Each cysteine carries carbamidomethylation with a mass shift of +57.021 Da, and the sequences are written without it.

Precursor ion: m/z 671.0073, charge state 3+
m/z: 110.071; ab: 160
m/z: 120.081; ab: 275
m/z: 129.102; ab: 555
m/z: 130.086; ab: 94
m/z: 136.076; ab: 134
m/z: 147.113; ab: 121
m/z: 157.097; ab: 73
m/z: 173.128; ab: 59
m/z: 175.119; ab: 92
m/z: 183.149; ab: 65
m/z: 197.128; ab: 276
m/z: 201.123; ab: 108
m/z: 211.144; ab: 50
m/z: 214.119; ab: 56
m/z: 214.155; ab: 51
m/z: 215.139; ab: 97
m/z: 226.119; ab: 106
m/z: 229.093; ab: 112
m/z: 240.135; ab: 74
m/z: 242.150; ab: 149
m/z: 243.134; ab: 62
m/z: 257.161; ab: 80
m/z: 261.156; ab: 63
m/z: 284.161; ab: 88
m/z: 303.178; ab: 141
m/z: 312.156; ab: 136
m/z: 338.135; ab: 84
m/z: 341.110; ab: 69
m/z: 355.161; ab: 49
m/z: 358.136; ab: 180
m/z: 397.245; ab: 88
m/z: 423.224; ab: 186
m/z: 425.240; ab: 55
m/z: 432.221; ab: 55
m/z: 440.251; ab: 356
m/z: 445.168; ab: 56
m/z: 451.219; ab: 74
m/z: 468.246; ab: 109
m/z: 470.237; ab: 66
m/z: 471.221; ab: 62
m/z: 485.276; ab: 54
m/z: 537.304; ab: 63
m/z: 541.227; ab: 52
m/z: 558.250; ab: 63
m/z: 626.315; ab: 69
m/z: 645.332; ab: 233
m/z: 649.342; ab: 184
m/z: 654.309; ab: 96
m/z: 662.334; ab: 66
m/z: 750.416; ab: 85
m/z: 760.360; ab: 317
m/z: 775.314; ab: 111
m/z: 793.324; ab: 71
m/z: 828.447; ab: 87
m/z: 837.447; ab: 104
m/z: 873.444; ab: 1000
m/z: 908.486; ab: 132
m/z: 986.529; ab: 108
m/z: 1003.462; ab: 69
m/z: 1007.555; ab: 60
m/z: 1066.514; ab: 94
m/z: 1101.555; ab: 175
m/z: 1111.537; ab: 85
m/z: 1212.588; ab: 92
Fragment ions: none made
Sequence: unidentified
Measured neutral mass: 2010.000 Da

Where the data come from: Organism(s): Borreliella burgdorferi.